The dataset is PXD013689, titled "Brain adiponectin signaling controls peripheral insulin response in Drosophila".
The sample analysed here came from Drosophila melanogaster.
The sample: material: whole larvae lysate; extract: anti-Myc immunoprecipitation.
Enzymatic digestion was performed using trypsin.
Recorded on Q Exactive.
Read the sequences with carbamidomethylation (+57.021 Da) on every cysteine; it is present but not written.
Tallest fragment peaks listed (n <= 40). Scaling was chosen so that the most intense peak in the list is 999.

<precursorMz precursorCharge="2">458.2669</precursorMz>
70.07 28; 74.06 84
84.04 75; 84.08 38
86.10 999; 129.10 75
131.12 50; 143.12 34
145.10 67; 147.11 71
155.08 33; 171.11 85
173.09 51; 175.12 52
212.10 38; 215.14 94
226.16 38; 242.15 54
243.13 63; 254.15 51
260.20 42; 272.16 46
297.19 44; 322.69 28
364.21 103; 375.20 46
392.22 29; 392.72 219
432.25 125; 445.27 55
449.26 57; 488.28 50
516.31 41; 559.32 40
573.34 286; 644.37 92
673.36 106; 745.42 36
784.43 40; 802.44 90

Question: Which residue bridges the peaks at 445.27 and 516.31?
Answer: Gap: 71.04 | Match: alanine (A) | Residue mass: 71.04

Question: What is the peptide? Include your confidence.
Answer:
  LGTAGAGQLK | 99%

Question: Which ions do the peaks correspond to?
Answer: 147.11 y1+; 260.20 y2+; 445.27 y4+; 516.31 y5+; 573.34 y6+; 644.37 y7+; 322.69 y7++; 745.42 y8+; 802.44 y9+; 171.11 b2+; 272.16 b3+; 129.10 y1-H2O+; 364.21 y8-H2O++; 784.43 y9-H2O+; 392.72 y9-H2O++; 254.15 b3-H2O+; 143.12 a2+; 449.26 precursor-H2O++; 145.10 TA-CO internal; 155.08 TA-H2O internal; 173.09 TA internal; 242.15 QL internal; 74.06 imm. T; 84.04 imm. Q-NH3; 84.08 imm. K-NH3; 86.10 imm. L/I
Apparently also in the isolation window: IENAIAER [z=2] - 175.12 y1+; 243.13 b2+; 375.20 y3+; 488.28 y4+; 559.32 y5+; 673.36 y6+